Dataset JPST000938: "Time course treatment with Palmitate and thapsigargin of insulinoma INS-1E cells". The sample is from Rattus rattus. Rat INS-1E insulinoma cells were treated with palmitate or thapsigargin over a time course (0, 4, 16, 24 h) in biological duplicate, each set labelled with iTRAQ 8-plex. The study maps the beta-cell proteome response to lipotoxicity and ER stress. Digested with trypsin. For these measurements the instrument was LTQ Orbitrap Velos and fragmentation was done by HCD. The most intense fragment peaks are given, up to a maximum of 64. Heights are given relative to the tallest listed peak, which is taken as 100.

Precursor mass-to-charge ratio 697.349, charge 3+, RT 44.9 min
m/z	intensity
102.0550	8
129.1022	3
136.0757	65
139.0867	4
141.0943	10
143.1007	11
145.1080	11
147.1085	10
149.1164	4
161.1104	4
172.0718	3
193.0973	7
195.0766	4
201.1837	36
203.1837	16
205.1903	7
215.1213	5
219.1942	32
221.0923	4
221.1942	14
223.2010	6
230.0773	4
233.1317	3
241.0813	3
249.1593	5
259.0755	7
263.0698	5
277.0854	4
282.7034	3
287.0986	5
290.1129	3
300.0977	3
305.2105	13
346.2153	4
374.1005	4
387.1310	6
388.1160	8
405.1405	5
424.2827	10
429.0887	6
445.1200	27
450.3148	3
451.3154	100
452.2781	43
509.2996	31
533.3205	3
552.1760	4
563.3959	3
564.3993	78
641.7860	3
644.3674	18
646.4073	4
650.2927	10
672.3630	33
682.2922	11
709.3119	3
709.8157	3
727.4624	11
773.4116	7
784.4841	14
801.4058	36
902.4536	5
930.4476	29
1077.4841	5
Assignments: y1 +K(itraq8) at 451.3154, y2 +L at 564.3993, y2++ at 282.7034, y3 +Y at 727.4624, y4 +G at 784.4841, b1 +(itraq8)-F at 452.2781, b2 +G at 509.2996, b3 +Y at 672.3630, b4 +E at 801.4058, b5 +E at 930.4476, b6 +M(ox) at 1077.4841, a1 at 424.2827, a3 at 644.3674, a4 at 773.4116, a5 at 902.4536, internal NG at 172.0718, internal GY-CO at 193.0973, internal GY at 221.0923, internal DN at 230.0773, internal EM(ox)-H2O at 259.0755, internal M(ox)D at 263.0698, internal EM(ox) at 277.0854, internal DNG at 287.0986, immonium E at 102.0550, immonium Y at 136.0757, intact tag at 305.2105
First choice: (itraq8)-FGYEEM(ox)DNGYLK(itraq8), confident, 99%
PTMs: an iTRAQ 8-plex tag on the N-terminus, oxidation on M6 and an iTRAQ 8-plex tag on K12
Elemental formula: C80[13C]14H140N20[15N]2O29S
Theoretical neutral mass: 2089.0288 Da
Matched intensity: 65%
Bond coverage: 10 of 11
From protein: Peroxisomal acyl-coenzyme A oxidase 1 (Acox1, P07872)
Residues: 230-241
Residues the ladder does not order: D7-N8